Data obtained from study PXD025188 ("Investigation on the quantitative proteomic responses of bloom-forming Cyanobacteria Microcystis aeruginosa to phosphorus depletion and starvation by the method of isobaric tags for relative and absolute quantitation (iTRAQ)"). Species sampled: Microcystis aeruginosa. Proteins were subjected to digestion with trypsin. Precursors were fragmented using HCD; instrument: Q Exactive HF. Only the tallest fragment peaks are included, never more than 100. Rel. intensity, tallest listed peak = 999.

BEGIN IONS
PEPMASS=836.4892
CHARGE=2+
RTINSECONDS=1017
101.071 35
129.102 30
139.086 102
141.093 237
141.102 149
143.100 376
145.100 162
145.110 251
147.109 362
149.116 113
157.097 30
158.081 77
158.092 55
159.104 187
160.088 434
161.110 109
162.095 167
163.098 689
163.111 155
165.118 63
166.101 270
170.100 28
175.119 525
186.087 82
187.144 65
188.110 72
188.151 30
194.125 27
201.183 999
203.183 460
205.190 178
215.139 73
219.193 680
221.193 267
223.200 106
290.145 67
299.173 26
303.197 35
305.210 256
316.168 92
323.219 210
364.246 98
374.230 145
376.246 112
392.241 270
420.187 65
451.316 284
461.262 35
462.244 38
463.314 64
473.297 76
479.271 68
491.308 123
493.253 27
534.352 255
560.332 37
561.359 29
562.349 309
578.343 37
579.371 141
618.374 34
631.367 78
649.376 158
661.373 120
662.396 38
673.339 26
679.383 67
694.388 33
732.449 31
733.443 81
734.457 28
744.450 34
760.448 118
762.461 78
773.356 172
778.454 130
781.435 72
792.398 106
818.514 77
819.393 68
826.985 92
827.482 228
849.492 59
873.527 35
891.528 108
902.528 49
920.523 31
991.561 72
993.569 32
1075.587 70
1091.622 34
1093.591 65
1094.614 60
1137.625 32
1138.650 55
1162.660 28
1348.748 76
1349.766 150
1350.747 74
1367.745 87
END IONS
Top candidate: [+304.2054]-SSVTVISDQK[+304.2054]
Confidence: firm, 99%
PTMs: an iTRAQ 8-plex tag on the N-terminus and an iTRAQ 8-plex tag on K10
Calculated monoisotopic mass: 1670.9664 Da
Precursor mass error: -1.5 ppm
Protein: Thioredoxin (trxA, B0JHU8)
Location: 2-11
Neutral mass: 1670.964 Da
Stretches of unproven order: none
Peaks accounted for:
mz,ion
451.316,y1
579.371,y2
694.388,y3
781.435,y4
993.569,y6
1094.614,y7
392.241,b1
479.271,b2
578.343,b3
679.383,b4
778.454,b5
891.528,b6
1093.591,b8
561.359,y2-H2O
562.349,y2-NH3
461.262,b2-H2O
560.332,b3-H2O
661.373,b4-H2O
760.448,b5-H2O
873.527,b6-H2O
1075.587,b8-H2O
364.246,a1
827.482,precursor-H2O^2
101.071,Imm-Q
305.210,intact tag